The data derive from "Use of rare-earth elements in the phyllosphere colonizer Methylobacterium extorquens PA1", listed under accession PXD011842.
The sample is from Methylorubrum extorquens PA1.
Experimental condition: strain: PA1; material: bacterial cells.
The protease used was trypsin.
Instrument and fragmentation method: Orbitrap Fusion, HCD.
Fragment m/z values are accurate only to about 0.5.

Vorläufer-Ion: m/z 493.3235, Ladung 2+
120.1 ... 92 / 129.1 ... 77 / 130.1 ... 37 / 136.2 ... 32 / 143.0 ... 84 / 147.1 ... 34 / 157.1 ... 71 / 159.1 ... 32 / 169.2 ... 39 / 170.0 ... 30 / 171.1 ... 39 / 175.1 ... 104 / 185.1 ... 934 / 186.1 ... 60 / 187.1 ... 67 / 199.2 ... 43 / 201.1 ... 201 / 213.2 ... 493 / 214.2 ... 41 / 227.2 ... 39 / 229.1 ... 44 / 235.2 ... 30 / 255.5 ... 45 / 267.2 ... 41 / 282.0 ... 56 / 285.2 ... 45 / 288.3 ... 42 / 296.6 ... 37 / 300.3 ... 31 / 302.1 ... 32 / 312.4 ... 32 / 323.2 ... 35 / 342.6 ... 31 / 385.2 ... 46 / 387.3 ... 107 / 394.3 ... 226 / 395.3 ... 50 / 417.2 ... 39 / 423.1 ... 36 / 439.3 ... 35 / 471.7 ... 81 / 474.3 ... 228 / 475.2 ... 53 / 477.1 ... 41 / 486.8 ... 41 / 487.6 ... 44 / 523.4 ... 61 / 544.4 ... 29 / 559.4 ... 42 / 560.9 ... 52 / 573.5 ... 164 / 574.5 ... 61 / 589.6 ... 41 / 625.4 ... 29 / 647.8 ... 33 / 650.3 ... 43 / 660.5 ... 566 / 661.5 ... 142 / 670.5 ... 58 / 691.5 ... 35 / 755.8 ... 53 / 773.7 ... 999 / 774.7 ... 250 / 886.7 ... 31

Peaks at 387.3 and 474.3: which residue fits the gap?
Measured gap 87.0 versus residue mass 87.0: a match to serine (S).

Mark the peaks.
175.1 is y1 +R, 288.3 is y2 +L, 387.3 is y3 +V, 474.3 is y4 +S, 573.5 is y5 +V, 660.5 is y6 +S, 773.7 is y7 +L, 886.7 is y8 +I, 213.2 is b2 +VI, 185.1 is a2, 475.2 is y4 13C, 574.5 is y5 13C, 661.5 is y6 13C, 774.7 is y7 13C

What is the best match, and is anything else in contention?
VILSVSVLR
Probability correct: 0.99

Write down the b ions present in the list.
b2.

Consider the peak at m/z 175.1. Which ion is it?
The ion y1 accounts for m/z 175.1: the last residue (R), charge 1+.